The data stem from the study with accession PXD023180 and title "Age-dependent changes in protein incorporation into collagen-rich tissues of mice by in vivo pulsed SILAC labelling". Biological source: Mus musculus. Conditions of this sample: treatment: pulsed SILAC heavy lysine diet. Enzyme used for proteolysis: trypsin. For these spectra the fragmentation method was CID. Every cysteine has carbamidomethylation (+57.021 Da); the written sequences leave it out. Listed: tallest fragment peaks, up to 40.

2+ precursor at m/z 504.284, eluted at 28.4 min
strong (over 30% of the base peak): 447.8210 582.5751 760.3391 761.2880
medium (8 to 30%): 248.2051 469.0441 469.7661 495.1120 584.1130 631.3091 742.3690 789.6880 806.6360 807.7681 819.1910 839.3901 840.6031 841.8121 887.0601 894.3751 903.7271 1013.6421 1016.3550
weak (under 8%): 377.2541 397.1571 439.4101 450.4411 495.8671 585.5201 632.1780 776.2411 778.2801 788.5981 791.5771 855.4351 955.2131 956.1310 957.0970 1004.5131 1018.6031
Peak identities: 631.3091 [y4] | 760.3391 [y5 +E] | 248.2051 [b2 +IK(+6.02)] | 377.2541 [b3 +E] | 855.4351 [b6 +WYE] | 742.3690 [y5-H2O]
First choice: IK(+6.02)EWYEK(+6.02) (98%)
Mods: a heavy SILAC label on K2 and a heavy SILAC label on K7
Theoretical neutral mass: 1006.5526 Da
Share of listed intensity explained: 28%
Bonds covered: 3 of 6
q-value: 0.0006
Measured neutral mass: 1006.553 Da
Order not fixed by the main ion series: I1-K2, W4-E6